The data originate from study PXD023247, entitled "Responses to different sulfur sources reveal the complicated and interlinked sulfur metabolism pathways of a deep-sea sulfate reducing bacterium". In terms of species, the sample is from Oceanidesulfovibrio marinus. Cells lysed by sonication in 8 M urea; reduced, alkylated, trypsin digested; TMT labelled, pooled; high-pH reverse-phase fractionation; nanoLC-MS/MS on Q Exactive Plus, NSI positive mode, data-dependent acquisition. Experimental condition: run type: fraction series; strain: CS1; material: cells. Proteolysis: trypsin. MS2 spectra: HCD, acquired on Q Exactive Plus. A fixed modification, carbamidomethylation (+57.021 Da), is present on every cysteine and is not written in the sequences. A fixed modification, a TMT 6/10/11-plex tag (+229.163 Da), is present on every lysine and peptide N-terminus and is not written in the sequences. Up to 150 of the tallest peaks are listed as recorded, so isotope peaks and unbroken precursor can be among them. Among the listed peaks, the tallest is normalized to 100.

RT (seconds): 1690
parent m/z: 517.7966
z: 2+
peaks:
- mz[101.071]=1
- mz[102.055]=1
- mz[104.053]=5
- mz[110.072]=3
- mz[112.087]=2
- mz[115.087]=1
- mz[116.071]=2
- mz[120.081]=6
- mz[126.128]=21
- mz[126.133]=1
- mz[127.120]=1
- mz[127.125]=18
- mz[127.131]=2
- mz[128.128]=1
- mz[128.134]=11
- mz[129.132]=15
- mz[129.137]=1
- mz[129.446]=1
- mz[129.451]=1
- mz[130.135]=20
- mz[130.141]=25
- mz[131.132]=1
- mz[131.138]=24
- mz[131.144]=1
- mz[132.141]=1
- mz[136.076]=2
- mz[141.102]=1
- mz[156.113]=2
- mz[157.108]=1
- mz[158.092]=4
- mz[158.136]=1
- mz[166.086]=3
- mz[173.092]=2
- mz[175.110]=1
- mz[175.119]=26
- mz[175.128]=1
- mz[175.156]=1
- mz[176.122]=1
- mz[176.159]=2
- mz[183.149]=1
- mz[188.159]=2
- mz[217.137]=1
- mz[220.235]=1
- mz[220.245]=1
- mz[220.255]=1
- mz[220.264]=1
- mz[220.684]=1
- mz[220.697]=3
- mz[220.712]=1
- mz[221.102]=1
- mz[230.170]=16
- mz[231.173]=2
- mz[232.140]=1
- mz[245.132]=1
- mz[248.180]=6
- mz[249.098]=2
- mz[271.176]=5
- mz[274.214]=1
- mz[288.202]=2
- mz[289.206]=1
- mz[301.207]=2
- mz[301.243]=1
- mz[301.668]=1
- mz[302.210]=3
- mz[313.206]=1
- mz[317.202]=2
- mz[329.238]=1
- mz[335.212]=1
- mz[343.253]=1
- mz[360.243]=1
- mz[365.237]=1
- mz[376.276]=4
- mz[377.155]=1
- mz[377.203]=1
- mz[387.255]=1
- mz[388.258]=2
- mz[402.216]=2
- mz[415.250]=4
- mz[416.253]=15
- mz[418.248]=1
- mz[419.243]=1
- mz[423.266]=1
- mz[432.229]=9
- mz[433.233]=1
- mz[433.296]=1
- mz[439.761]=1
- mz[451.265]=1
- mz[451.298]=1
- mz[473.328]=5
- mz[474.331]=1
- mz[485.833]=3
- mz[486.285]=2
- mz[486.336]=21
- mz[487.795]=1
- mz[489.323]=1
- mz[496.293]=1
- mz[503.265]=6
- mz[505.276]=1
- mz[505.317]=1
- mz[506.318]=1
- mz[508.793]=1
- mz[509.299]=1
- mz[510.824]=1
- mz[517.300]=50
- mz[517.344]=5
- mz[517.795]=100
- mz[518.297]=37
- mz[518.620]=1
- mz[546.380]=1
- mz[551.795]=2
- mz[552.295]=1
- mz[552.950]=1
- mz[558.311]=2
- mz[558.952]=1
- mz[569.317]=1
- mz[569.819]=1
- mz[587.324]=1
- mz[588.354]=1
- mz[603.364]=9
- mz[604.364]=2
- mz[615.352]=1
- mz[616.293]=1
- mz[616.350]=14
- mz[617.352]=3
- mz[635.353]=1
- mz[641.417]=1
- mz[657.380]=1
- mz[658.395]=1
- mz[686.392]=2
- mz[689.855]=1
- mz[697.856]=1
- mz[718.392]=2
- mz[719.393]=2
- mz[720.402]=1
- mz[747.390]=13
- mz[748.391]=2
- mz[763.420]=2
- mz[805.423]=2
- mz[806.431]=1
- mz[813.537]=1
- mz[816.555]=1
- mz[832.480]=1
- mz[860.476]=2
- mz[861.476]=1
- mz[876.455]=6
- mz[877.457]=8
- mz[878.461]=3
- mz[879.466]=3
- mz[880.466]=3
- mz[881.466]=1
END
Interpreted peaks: precursor(2+) = 517.795, precursor(2+) 13C = 518.297, y1 = 175.119, tag reporter = 130.141, tag reporter = 131.138, tag reporter = 126.128, tag reporter = 130.135, tag reporter = 127.125, whole tag = 230.170, tag reporter = 129.132, b4 = 616.350, b5 = 747.390, tag reporter = 128.134, y5 = 603.364, b2 = 432.229, b3 = 503.265, y2-17 = 271.176, immonium M = 104.053, y1-17 = 158.092, b4 13C = 617.352, b5 13C = 748.391, b6 = 860.476, a5 = 719.393, immonium R-17 = 112.087, b1 = 317.202, tag reporter = 127.131, y6 = 718.392, y2 = 288.202, whole tag 13C = 231.173, y3-17 = 402.216, y5 13C = 604.364, precursor-18(2+) = 508.793, a4 = 588.354, tag reporter = 128.128, tag reporter = 129.137, precursor-18(2+) 13C = 509.299, tag reporter 13C = 132.141, y1 13C = 176.122, tag reporter = 126.133, tag reporter = 131.132, y1-18 = 157.108, y3 = 419.243, b2 13C = 433.233, tag reporter = 127.120, y2 13C = 289.206, tag reporter = 131.144, a6 = 832.480, a5 13C = 720.402, b6 13C = 861.476
Best candidate: SDALMLR
P(correct): 99%
Modified residues: only the fixed ones | Calculated mass: 1033.5793 Da | Error: -0.6 ppm | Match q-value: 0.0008 | Observed mass: 1033.579 Da | Order taken from the database: none